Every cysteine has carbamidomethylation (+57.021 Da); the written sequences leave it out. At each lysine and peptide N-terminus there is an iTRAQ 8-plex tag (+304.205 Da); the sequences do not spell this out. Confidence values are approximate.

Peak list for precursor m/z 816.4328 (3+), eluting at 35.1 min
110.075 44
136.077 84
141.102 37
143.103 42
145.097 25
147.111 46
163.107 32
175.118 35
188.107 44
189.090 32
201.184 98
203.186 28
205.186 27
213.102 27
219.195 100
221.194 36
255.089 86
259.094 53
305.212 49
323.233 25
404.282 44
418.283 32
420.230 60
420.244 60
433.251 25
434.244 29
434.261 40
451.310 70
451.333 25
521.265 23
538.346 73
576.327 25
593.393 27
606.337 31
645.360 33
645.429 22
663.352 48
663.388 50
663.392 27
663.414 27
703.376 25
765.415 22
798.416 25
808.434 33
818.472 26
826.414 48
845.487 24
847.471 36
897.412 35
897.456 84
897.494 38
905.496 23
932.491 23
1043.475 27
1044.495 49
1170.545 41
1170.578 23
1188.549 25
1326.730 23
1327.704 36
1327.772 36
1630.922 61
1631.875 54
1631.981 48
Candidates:
  EAASYAFGSILEGPSPDK (prob. 90%)
Modifications: only the fixed ones | Bond coverage: 9 of 17 | Residues whose order the peaks leave open: F7-S9, I10-G13, P14-S15, P16-D17
Labelled peaks:
m/z 136.077: imm Y
m/z 434.261: b1
m/z 451.310: y1
m/z 576.327: b3
m/z 645.360: b4-H2O
m/z 663.352: b4
m/z 663.392: y3
m/z 798.416: a5
m/z 826.414: b5
m/z 847.471: y5
m/z 897.456: b6
m/z 1170.578: b9-H2O
m/z 1188.549: b9

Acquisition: The sample originates from Arachis hypogaea. Proteomic identification and quantitation of peanut shells under different treatment conditions. Samples were iTRAQ-labelled, pooled into two multiplexed sets, and each set was separated into high-pH reversed-phase fractions analysed by LC-MS/MS. The sample: run type: fraction series; material: shell; extract: high-pH reversed-phase peptide fraction; itraq channels: mixed treatment conditions. The proteins had been digested by trypsin. Source instrument: TripleTOF 5600.